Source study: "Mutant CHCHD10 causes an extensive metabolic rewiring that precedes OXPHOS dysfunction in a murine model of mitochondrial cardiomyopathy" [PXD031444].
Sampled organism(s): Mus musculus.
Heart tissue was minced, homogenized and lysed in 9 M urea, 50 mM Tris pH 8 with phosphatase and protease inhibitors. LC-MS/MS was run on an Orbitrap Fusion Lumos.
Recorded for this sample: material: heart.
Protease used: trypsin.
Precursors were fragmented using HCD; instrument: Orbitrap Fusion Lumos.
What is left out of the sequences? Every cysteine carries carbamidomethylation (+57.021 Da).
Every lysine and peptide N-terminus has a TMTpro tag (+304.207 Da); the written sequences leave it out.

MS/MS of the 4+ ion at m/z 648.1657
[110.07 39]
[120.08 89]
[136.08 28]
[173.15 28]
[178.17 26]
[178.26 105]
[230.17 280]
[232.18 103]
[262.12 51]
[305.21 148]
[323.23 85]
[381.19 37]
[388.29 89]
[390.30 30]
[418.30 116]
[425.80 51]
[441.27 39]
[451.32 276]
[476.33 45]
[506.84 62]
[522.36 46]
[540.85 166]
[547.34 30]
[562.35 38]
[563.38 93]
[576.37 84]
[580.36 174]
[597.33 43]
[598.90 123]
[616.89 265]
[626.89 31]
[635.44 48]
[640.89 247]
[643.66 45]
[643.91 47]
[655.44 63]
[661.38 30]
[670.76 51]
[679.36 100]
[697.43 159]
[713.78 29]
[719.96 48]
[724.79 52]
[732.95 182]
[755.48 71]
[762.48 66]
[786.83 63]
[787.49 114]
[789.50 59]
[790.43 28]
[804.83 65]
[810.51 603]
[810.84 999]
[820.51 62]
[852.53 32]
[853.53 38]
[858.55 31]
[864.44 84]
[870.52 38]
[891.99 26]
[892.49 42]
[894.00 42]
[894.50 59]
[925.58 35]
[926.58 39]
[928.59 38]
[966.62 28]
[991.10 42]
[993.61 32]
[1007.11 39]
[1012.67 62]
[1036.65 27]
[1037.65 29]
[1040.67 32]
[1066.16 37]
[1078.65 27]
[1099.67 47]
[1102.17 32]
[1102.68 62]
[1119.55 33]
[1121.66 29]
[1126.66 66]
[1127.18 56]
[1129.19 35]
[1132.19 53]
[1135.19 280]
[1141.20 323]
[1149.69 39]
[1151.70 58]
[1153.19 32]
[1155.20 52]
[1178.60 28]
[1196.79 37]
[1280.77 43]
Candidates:
- LKTEAEIALKEK	high
Modified residues: only the fixed ones; Elemental formula: C93[13C]28H209N19[15N]8O32; Calculated monoisotopic mass: 2588.6259 Da; Mass error: +3.0 ppm; Intensity explained: 32%; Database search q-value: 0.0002; Protein match: Plectin (Plec, Q9QXS1); Protein positions: 1993-2004
Explained peaks:
305.21 whole tag
390.30 a(1)
418.30 b(1)
425.80 b(2)^2
451.32 y(1)
476.33 b(3)^2
506.84 y(3)^2
540.85 b(4)^2
562.35 y(2)-H2O
563.38 y(4)^2
576.37 b(5)^2
580.36 y(2)
598.90 y(5)^2
640.89 b(6)^2
643.66 p-H2O^4
643.91 p-NH3^4
655.44 y(6)^2
670.76 b(10)^3
697.43 b(7)^2
713.78 b(11)^3
719.96 y(7)^2
724.79 y(11)^3
732.95 b(8)^2
755.48 y(8)^2
789.50 b(9)^2
870.52 y(10)^2
1012.67 y(3)
1196.79 y(5)
1280.77 b(6)